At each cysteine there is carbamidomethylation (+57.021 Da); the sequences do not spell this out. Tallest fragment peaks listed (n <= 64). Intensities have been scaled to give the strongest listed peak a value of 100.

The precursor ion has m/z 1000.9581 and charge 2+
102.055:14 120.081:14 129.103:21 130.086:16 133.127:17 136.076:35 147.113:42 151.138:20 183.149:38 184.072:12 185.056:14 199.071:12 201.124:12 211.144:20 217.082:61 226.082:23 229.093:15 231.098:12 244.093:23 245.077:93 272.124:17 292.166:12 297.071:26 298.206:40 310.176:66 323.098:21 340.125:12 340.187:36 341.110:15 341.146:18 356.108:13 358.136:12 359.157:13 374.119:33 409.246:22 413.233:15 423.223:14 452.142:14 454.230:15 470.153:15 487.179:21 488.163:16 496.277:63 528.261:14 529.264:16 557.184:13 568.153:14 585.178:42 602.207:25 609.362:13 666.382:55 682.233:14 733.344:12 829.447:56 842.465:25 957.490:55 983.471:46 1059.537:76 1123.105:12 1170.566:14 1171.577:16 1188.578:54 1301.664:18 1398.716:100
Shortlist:
1. DEENNPLETEYGLSVYK via the M+1 peak - high, 90%
Modified residues: none
Explained intensity: 72%
Protein: DNA replication licensing factor MCM3 (MCM3, P25205)
Residues whose order the peaks leave open: D1-E2, T9-E10
Peak annotations: 1398.716 is y12 | 245.077 is b2 | 1059.537 is y9 | 310.176 is y2 | 496.277 is y4 | 217.082 is a2 | 829.447 is y7 | 666.382 is y6 | 1188.578 is y10 | 585.178 is b5-NH3 | 147.113 is y1 | 183.149 is int(PL-CO) | 340.187 is int(PLE) | 136.076 is immonium Y | 374.119 is b3 | 602.207 is b5 | 226.082 is int(EN-H2O) | 244.093 is int(EN) | 409.246 is y3 | 487.179 is int(EENN) | 129.103 is y1-H2O | 211.144 is int(PL) | 1301.664 is y11 | 488.163 is b4 | 130.086 is y1-NH3 | 1171.577 is y10-H2O M+1 | 470.153 is b4-H2O | 454.230 is int(NPLE) | 229.093 is int(NN) | 682.233 is b6-NH3 | 102.055 is immonium E | 1170.566 is y10-H2O | 356.108 is b3-H2O | 609.362 is y5 | 340.125 is int(ENN-H2O) | 358.136 is int(ENN) | 231.098 is int(ET) | 292.166 is y2-H2O | 201.124 is int(LS) | 733.344 is int(PLETEY)

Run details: Sample species: Homo sapiens. The proteins had been digested by trypsin. The method of fragmentation was HCD.